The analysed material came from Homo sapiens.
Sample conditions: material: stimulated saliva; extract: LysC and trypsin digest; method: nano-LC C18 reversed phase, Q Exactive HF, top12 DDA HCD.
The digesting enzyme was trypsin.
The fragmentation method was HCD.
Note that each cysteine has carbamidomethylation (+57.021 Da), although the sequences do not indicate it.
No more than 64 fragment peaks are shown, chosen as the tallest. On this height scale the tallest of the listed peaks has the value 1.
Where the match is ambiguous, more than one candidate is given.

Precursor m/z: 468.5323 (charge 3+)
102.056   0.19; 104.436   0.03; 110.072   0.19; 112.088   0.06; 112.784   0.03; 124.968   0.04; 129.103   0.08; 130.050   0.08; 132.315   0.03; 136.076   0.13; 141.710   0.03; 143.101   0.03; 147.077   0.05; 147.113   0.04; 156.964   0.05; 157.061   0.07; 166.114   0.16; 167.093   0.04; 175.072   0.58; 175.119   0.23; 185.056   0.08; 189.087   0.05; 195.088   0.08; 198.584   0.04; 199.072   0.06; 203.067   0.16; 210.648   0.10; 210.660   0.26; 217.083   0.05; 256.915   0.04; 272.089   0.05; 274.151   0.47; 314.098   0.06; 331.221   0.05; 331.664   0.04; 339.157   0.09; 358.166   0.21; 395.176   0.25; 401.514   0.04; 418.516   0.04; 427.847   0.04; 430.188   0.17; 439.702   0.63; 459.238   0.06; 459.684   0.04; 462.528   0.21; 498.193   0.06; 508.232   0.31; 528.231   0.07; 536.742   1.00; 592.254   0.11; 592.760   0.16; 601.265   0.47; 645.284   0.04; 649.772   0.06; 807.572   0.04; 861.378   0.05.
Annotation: 536.742 = y9++ | 439.702 = y7++ | 175.072 = a2 | 601.265 = y10++ | 274.151 = y4++ | 508.232 = y8++ | 175.119 = y1 | 462.528 = parent-H2O+++ | 358.166 = y9+++ | 102.056 = imm(E) | 110.072 = imm(H) | 430.188 = y11+++ | 166.114 = y2++ | 203.067 = b2 | 592.760 = y10-H2O++ isotope | 592.254 = y10-H2O++ | 195.088 = int(GH) | 185.056 = b2-H2O | 528.231 = y9-NH3++ | 314.098 = b3-H2O | 199.072 = int(SE-H2O) | 112.088 = imm(R-NH3) | 189.087 = int(SE-CO) | 331.221 = y2 | 217.083 = int(SE) | 861.378 = y7-NH3 | 167.093 = int(GH-CO) | 331.664 = y5++
Suggested sequence: DSEGHSEDSERR
Est. probability: 0.99
Elemental formula: C52H82N20O26 | Monoisotopic mass: 1402.5709 Da | Precursor error: +3.0 ppm | Cleavages seen: 9 of 11 | Neutral mass: 1402.575 Da | Stretches of unproven order: S6-E7, S9-E10